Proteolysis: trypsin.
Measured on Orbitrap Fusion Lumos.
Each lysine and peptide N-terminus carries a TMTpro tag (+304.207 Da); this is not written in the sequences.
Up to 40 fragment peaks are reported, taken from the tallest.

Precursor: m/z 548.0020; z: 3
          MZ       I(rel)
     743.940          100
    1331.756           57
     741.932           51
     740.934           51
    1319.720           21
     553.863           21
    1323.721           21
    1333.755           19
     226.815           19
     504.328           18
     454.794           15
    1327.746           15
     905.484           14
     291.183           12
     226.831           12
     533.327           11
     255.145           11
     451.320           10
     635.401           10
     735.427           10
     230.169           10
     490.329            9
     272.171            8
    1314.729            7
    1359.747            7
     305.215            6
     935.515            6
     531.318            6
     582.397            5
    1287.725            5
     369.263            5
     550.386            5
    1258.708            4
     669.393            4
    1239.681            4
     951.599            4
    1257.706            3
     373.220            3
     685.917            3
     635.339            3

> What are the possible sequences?
KGNVVYTPR
ID confidence: secure, 99%

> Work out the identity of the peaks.
255.145 is y2-17; 272.171 is y2; 305.215 is whole tag; 369.263 is b1^2; 373.220 is y3; 454.794 is b3^2; 504.328 is b4^2; 553.863 is b5^2; 635.401 is b6^2; 685.917 is b7^2; 905.484 is y8

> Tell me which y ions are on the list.
y2, y3 and y8.